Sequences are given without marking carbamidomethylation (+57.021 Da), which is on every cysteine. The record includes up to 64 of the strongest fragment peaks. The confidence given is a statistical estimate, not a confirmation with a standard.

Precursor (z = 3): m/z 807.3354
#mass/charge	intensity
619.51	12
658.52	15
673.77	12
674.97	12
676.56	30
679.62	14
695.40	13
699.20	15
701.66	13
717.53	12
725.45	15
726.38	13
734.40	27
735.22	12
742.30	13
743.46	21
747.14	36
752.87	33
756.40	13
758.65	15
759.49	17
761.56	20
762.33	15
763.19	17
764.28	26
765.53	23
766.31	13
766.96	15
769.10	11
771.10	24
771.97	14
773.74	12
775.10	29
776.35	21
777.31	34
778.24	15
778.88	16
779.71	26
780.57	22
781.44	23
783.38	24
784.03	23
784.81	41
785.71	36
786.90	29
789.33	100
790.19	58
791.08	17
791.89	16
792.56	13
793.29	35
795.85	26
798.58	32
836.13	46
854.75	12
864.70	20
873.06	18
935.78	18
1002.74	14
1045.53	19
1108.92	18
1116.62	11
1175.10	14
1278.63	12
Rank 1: HTPNTSDNEGSDTEVCGSNSPSK (confidence 0.90)
Theoretical neutral mass: 2418.9830 Da; Precursor error: +0.6 ppm; Protein: PDZ domain-containing protein 8 (Pdzd8, B9EJ80); Residues: 963-985; Precursor neutral mass: 2418.984 Da; Order not fixed by the main ion series: H1-N8, E9-E14, C16-S20, P21-K23
Peak annotations:
y8: 836.13
b15^2+: 793.29
y15^2+: 777.31
b14^2+: 743.46
b20^2+: 1045.53

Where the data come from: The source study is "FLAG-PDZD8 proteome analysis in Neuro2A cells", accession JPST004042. The sample was taken from Mus musculus. Sample conditions: strain: Neuro2A; material: cells; extract: anti-FLAG immunoprecipitate, SDS-PAGE separated. Digest: trypsin. Mass spectrometer: LTQ Orbitrap. MS2 resolution: low (0.5 m/z tolerance).